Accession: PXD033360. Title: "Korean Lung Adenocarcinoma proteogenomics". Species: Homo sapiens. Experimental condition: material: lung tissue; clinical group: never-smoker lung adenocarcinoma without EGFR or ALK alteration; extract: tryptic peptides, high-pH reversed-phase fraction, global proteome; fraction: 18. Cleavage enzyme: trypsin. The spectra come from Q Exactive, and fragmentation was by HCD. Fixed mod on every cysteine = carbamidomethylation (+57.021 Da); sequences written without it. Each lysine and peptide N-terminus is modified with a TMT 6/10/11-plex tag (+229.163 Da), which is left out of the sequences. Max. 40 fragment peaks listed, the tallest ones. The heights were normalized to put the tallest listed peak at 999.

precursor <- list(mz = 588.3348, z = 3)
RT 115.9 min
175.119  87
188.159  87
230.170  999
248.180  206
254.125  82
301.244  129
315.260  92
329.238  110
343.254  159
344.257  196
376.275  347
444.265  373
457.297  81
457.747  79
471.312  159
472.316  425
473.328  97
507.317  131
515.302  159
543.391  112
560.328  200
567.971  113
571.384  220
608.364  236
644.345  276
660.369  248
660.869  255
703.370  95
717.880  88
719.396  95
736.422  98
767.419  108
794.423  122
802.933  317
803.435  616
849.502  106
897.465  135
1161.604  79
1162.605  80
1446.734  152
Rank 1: VDAENRLQTMK - 0.99
Error: +0.7 ppm | Matched intensity: 52% | Organism: Homo sapiens | Observed mass: 1761.983 Da | Order not shown by the fragments: N5-R6
Ion assignments: whole tag at 230.170 | a1 at 301.244 | b1 at 329.238 | y1 at 376.275 | b2 at 444.265 | b6 2+ at 457.747 | y2 at 507.317 | b3 at 515.302 | y7 2+ at 560.328 | y3 at 608.364 | b4 at 644.345 | y9 2+ at 660.369 | y9 2+ isotope at 660.869 | y10 2+ at 717.880 | y4-NH3 at 719.396 | y4 at 736.422 | y5 at 849.502 | b6-NH3 at 897.465